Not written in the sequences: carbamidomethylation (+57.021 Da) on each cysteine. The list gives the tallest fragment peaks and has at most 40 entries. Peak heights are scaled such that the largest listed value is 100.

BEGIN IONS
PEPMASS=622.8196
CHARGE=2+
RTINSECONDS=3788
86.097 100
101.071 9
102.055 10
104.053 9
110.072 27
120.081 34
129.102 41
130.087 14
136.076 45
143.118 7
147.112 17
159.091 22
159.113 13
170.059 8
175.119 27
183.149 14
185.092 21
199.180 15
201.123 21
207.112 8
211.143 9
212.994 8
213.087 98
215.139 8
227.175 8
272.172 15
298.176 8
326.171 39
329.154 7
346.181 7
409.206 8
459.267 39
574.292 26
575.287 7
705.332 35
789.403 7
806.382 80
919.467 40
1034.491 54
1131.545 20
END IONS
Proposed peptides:
#1 IPDITMDINGR | 99%
Formula: C52H89N15O18S
Monoisotopic mass: 1243.6231 Da
Mass error: +1.3 ppm
Backbone bonds with an ion: 9 of 10
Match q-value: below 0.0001
Species: Dreissena polymorpha
Observed mass: 1243.625 Da
Fragment assignments:
Imm-L/I 86.097
Imm-M 104.053
y1 175.119
a2 183.149
int. PD-CO 185.092
b2 211.143
int. PD 213.087
int. IT 215.139
a3 298.176
b3 326.171
y3-NH3 329.154
y3 346.181
y4 459.267
y5 574.292
y6 705.332
y7 806.382
y8 919.467
y9 1034.491
y10 1131.545

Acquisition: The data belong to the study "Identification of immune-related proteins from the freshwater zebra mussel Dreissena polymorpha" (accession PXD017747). Source species: Dreissena polymorpha. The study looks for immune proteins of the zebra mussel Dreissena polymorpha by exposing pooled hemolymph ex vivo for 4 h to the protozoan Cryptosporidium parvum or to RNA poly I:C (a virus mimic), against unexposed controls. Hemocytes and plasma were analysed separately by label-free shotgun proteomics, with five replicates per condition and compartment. Proteolysis was carried out with trypsin. Instrument | Q Exactive HF.